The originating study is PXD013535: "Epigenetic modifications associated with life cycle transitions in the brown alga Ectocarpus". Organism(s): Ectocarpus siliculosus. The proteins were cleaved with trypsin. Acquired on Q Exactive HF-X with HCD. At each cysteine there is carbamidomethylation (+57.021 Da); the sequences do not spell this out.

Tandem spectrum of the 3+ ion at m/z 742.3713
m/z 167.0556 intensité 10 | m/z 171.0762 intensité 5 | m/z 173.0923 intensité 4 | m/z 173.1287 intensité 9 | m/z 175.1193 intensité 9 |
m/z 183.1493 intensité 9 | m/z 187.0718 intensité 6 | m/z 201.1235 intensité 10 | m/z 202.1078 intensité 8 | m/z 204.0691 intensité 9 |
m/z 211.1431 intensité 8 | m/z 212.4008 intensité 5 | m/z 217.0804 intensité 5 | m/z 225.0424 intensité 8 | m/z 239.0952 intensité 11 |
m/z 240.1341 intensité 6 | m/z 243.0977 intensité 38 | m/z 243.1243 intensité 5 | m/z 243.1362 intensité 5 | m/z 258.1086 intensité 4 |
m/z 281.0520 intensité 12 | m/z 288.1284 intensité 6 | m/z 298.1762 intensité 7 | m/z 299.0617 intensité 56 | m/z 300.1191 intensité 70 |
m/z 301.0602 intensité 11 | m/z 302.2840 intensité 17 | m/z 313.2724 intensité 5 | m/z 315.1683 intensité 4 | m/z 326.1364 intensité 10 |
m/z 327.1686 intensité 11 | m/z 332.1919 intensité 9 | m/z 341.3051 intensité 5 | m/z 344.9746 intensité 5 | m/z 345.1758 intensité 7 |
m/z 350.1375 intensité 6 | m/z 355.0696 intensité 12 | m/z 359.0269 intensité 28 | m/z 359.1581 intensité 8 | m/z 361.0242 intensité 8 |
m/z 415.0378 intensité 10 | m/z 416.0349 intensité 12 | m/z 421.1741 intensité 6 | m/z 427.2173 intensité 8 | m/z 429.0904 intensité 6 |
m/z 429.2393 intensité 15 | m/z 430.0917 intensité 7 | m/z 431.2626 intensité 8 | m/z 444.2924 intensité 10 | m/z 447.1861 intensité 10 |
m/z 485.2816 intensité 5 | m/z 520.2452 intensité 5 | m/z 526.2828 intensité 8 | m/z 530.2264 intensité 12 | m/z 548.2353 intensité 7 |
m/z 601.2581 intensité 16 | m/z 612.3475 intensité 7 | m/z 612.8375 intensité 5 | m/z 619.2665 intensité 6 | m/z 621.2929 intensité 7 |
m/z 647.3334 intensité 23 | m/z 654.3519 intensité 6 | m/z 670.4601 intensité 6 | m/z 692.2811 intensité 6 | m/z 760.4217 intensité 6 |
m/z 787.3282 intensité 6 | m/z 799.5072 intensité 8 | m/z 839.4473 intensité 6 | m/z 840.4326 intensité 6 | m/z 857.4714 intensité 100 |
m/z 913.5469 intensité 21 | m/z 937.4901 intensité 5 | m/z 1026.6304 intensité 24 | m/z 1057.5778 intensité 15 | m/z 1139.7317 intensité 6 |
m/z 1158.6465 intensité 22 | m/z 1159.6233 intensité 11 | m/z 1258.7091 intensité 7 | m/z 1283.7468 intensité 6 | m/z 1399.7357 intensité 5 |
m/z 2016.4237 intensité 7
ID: [Acetyl]-AEGFTAADYVTSLPLSEVQGK
P(correct): 0.99
Molecular formula: C99H153N23O35
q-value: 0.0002
From protein: Uncharacterized protein (Esi_0029_0053, D7FVA5)
Location: 2-22
Organism: Ectocarpus siliculosus
Annotation: int TA = 173.0923 | int VT-CO = 173.1287 | int LP-CO = 183.1493 | int EG = 187.0718 | int VT = 201.1235 | int LP = 211.1431 | int SE = 217.0804 | b2+ = 243.0977 | int AAD = 258.1086 | int SLP = 298.1762 | b3+ = 300.1191 | y3-NH3+ = 315.1683 | y3+ = 332.1919 | int ADY = 350.1375 | int TAAD = 359.1581 | int AADY = 421.1741 | int PLSE = 427.2173 | y8++ = 429.2393 | y4+ = 431.2626 | b4+ = 447.1861 | int PLSEV = 526.2828 | b5-H2O+ = 530.2264 | b5+ = 548.2353 | b6-H2O+ = 601.2581 | b6+ = 619.2665 | y6+ = 647.3334 | y7+ = 760.4217 | b8-H2O+ = 787.3282 | y16++ = 839.4473 | y8-NH3+ = 840.4326 | y8+ = 857.4714 | y10+ = 1057.5778 | y11+ = 1158.6465